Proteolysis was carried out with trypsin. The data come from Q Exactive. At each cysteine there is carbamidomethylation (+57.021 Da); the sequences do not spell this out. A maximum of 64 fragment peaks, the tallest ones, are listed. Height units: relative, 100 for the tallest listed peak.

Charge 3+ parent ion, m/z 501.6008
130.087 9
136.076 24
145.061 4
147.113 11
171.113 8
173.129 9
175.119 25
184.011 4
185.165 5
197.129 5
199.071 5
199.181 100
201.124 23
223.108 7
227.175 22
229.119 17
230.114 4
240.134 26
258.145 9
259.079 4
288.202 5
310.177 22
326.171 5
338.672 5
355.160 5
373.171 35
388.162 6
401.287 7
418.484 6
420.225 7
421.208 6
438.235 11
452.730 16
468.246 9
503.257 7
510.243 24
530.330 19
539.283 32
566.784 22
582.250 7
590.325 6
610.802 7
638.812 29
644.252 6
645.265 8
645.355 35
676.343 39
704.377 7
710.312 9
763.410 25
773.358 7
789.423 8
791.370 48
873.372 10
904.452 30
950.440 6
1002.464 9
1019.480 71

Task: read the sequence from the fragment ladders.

Neutral mass 1501.781 Da (precursor m/z 501.6008, 3+).

Here is the y series, read from the C-terminus and starting from water plus a proton (19.018):
y1 147.113: +128.095 = K
y2 310.177: +163.064 = Y
y3 438.235: +128.058 = Q
y4 539.283: +101.048 = T
y5 676.343: +137.060 = H
y6 791.370: +115.027 = D
y7 904.452: +113.082 = L/I
y8 1019.480: +115.028 = D
The last y ion falls 483.31 short of MH+, which corresponds to a gap, not read here

These steps get as far as (483.31 Da)DLDHTQYK, leaving the gaps open. Any L could be I.

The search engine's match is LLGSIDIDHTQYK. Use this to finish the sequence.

- LLGSI: calculated 483.306, observed 483.31
Total: 1501.778 Da calculated, 1501.781 Da from the precursor.

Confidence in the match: 0.99
Identified fragments: 199.181 (a(2)), 1019.480 (y(8)), 791.370 (y(6)), 676.343 (y(5)), 373.171 (int(GSID)), 539.283 (y(4)), 904.452 (y(7)), 638.812 (y(11)^2+), 240.134 (int(LGS-H2O)), 136.076 (immonium Y), 510.243 (y(8)^2+), 201.124 (int(SI)), 310.177 (y(2)), 227.175 (b(2)), 566.784 (y(9)^2+), 229.119 (int(ID)), 452.730 (y(7)^2+), 147.113 (y(1)), 438.235 (y(3)), 130.087 (y(1)-NH3), 173.129 (int(SI-CO)), 258.145 (int(LGS)), 171.113 (int(LG)), 773.358 (y(6)-H2O), 420.225 (y(3)-H2O), 421.208 (y(3)-NH3), 338.672 (y(5)^2+), 230.114 (int(TQ)), 145.061 (int(GS))